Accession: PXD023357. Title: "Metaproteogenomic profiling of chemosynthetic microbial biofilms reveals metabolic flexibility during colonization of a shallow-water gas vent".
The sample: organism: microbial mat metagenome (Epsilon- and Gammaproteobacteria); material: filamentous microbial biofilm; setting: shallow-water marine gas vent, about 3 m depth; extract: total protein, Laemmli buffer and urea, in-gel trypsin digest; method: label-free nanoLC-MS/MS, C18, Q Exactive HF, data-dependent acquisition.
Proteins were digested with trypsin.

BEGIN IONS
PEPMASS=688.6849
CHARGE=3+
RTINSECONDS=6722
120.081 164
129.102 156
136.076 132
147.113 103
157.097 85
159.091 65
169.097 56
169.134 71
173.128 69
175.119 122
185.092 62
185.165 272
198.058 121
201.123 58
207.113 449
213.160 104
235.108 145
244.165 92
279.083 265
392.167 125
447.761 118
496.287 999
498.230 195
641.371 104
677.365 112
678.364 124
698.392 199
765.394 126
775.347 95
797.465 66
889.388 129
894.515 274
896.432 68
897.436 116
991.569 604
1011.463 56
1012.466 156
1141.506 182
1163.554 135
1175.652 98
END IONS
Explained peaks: 496.287 y10++ | 991.569 y10+ | 894.515 y9+ | 279.083 b2+ | 698.392 y7+ | 498.230 int(PAGSAN) | 129.102 int(VG-CO) | 889.388 b9+ | 392.167 b3+ | 175.119 y1+ | 447.761 y9++ | 641.371 y6+ | 1175.652 y12+ | 775.347 b8+ | 157.097 int(VG) | 797.465 y8+ | 185.092 int(PS) | 169.097 int(PA)
Proposed peptide: M[+15.9949]MIPAGSANPSPPVGPALGQR
Confidence: toss-up, 50%
Other contenders: MM[+15.9949]IPAGSANPSPPVGPALGQR (toss-up, 50%)
The doubt is over which residue is modified.